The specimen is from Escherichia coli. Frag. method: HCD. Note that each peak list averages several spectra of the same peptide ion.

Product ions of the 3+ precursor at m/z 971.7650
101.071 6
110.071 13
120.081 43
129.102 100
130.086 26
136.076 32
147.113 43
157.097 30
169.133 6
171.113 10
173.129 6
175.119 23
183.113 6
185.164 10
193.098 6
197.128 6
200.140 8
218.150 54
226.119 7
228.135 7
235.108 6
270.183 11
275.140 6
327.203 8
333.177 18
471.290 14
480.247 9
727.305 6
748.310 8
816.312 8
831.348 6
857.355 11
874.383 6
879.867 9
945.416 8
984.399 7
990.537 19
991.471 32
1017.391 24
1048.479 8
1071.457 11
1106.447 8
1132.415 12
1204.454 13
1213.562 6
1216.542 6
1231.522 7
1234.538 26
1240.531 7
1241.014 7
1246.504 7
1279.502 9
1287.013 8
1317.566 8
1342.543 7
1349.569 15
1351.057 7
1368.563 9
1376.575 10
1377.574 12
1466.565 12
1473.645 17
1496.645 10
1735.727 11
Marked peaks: 129.102 is a2, 218.150 is y2, 120.081 is F immonium, 147.113 is y1, 136.076 is Y immonium, 157.097 is b2, 130.086 is y1-17, 333.177 is y3, 270.183 is b3, 171.113 is int. LG, 480.247 is y4, 200.140 is y2-18, 327.203 is b4, 831.348 is y15-17^2
Assignment: GVLGYTEDDVVSTDFNGEVC[Methylthio]TSVFDAK - fairly high
Formula: C125H189N29O47S2
Monoisotopic mass: 2912.2732 Da
Explained intensity: 44%